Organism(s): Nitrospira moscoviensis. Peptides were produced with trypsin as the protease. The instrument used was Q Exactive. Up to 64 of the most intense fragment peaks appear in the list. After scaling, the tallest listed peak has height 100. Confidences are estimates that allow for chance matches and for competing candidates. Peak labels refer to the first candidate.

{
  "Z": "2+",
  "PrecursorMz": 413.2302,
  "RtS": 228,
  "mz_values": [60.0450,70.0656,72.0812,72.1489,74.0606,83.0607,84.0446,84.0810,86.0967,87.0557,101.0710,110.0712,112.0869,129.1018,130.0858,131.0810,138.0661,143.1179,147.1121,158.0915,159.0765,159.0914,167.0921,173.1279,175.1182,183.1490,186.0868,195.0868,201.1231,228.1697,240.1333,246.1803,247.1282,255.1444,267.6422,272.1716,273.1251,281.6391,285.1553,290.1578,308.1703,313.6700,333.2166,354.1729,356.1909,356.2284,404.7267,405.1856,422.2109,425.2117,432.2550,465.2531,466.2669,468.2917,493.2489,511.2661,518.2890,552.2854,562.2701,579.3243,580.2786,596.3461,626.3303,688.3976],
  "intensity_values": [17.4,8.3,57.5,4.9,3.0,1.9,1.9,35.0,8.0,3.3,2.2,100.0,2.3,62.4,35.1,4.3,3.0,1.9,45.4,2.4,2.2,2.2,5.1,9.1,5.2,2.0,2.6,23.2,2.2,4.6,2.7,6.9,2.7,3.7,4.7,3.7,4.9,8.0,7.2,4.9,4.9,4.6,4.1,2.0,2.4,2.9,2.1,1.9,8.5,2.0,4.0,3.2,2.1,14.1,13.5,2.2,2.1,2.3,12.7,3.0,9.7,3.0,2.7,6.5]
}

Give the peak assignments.
147.1121  y1 +K
246.1803  y2 +V
518.2890  y5 +NAS
688.3976  y7 +GL
195.0868  b2 +HG
308.1703  b3 +L
422.2109  b4 +N
493.2489  b5 +A
247.1282  b5++
580.2786  b6 +S
129.1018  y1-H2O
130.0858  y1-NH3
228.1697  y2-H2O
290.1578  b3-H2O
405.1856  b4-NH3
562.2701  b6-H2O
281.6391  b6-H2O++
167.0921  a2
465.2531  a5
552.2854  a6
131.0810  internal AS-CO
158.0915  internal NA-CO
159.0765  internal AS
186.0868  internal NA
285.1553  internal GLN
356.1909  internal GLNA
60.0450  imm. S
72.0812  imm. V
84.0810  imm. K-NH3
86.0967  imm. L/I
87.0557  imm. N
110.0712  imm. H

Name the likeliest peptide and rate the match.
HGLNASVK
Conf.: 0.99

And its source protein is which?
Putative nitrate ABC transporter, nitrate binding protein NrtA (NITMOv2_1271, A0A0K2GA00), residues 130 to 137.

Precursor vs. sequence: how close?
We calculate m/z 413.2325, so the error is -5.6 ppm.

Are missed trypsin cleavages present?
Zero.